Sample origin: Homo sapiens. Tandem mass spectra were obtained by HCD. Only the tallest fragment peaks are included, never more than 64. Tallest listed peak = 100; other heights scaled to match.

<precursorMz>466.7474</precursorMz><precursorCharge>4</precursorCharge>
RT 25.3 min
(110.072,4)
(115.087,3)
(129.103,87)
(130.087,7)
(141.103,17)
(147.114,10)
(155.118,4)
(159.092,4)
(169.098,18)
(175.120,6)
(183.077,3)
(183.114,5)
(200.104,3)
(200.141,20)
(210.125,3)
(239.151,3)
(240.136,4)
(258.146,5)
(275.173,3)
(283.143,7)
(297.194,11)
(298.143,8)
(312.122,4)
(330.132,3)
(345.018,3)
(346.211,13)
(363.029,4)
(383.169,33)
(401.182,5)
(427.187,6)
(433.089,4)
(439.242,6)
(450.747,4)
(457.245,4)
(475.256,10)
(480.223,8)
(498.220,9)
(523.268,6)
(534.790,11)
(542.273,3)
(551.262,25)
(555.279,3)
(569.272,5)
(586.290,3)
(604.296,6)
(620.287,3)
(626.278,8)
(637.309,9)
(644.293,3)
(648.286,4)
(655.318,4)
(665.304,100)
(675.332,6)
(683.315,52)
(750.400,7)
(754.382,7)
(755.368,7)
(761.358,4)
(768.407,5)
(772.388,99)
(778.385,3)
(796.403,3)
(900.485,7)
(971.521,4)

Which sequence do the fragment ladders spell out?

The precursor ion (m/z 466.7474, charge 4+) has a neutral mass of 1862.960 Da.

y series, read from the C-terminus, beginning at water plus a proton (19.018):
y1 147.114: +128.096 = K
y2 275.173: +128.059 = Q
y3 346.211: +71.038 = A
y4 475.256: +129.045 = E
y5 604.296: +129.040 = E
y6 675.332: +71.036 = A
y7 772.388: +97.056 = P
y8 900.485: +128.097 = K
y9 971.521: +71.036 = A
Intact peptide (MH+) less the final y ion: 892.45 = residues not identified by this step

b ladder, starting at 1.007 for a proton, read from the N-terminus:
b? 401.182: +400.175 = residues not identified by this step
b? 569.272: +168.090 = possibly A + P
b? 683.315: +114.043 = N
b? 796.403: +113.088 = L/I

The complement of y 971.521 lies 97.05 from b 796.403: P

Together the steps give [400.175][168.090]NLPAKPAEEAQK, with each open stretch written as its mass. Mass does not tell L from I, so L stands for either.

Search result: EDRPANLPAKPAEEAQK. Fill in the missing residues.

The gap of 400.175 is EDR, calculated 400.171.
The gap of 168.090 is PA, calculated 168.090.
The whole peptide comes to 1862.949 Da, against 1862.960 measured.

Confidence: confident, 99%
Assigned peaks: y1-H2O (129.103), y1-NH3 (130.087), int PA-CO (141.103), y1 (147.114), int PA (169.098), int AQ (200.104), int AK (200.141), y2-NH3 (258.146), y2 (275.173), int PAN (283.143), int PAK (297.194), int PAE (298.143), int AEE-H2O (312.122), int AEE (330.132), y3 (346.211), b3-H2O (383.169), b3 (401.182), int PAEE (427.187), int RPAN (439.242), y8²⁺ (450.747), y4-H2O (457.245), y4 (475.256), b4-H2O (480.223), int PAEEA (498.220), y10²⁺ (534.790), b5-H2O (551.262), b5 (569.272), y5-H2O (586.290), y5 (604.296), int PAEEAQ (626.278), a6 (655.318), b6-H2O (665.304), y6 (675.332), b6 (683.315), y7-H2O (754.382), y7-NH3 (755.368), a7 (768.407), y7 (772.388), b7-H2O (778.385), b7 (796.403), y8 (900.485), y9 (971.521)